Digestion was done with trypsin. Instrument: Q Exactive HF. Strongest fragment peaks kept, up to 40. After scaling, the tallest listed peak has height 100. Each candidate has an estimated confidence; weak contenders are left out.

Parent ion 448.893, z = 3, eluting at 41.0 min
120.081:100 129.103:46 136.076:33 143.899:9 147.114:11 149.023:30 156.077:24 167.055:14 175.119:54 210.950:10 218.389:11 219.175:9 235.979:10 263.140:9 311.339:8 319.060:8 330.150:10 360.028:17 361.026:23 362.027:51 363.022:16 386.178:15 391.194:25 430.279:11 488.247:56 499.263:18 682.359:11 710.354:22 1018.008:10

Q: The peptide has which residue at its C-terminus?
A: Arginine, symbol R.

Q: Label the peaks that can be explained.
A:
Imm-F 120.081
y1 175.119
b4 386.178
y3 391.194
y4 488.247
b5 499.263
a7 682.359
b7 710.354

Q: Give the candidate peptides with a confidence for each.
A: DGGRIPNFPTDR (99%)

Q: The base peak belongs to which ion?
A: The peak at m/z 120.081 belongs to Imm-F, i.e. the immonium ion of phenylalanine.

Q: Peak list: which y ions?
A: y1, y3 and y4.

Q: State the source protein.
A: Probable cutinase 1 (AFUA_2G09380, Q4X1N0, Aspergillus fumigatus), residues 160 to 171; the same sequence is also encoded elsewhere (other genes: 5).

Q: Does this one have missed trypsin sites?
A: Cleavage did not occur after R4; the total is 1.